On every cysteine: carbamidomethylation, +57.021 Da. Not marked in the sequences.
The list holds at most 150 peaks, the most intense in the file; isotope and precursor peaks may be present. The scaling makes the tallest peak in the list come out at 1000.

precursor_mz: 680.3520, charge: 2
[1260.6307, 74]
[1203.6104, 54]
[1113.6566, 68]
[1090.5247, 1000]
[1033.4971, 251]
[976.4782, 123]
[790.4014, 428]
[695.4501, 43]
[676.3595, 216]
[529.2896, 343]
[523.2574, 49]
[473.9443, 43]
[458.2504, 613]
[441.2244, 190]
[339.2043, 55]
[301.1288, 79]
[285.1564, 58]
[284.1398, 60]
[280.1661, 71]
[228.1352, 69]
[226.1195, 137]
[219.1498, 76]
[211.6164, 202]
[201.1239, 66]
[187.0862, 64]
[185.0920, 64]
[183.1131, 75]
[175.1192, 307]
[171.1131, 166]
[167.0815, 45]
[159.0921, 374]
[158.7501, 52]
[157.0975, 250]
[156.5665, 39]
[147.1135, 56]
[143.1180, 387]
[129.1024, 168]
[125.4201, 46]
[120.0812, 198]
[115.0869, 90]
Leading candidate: VGIGGWNFAPWR
Match confidence: near certain, 99%
Mass error: +0.8 ppm
Share of listed intensity explained: 80%
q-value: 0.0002
Residues whose order the peaks leave open: P10-W11
Assigned peaks:
mz,ion
175.1192,y1
458.2504,y3
529.2896,y4
676.3595,y5
790.4014,y6
976.4782,y7
1033.4971,y8
1090.5247,y9
1203.6104,y10
1260.6307,y11
157.0975,b2
441.2244,y3-NH3
129.1024,a2
143.1180,GI-CO internal
171.1131,GI internal
228.1352,GIG internal
284.1398,PW internal
285.1564,GIGG internal
301.1288,WN internal
120.0812,Imm-F
159.0921,Imm-W

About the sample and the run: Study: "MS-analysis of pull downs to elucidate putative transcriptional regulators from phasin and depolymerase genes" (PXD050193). The material is from Cupriavidus necator H16. Sample details: strain: Re2058/pCB113 (derived from H16); material: promoter pull-down eluate from crude protein extract; medium: mineral salts medium with canola oil and urea; treatment: promoter DNA pull-down. Digestion: trypsin. Mass spectrometer used: Q Exactive HF. Peaks come from MaxQuant's processed lists, in which most multiply charged fragments are given as 1+.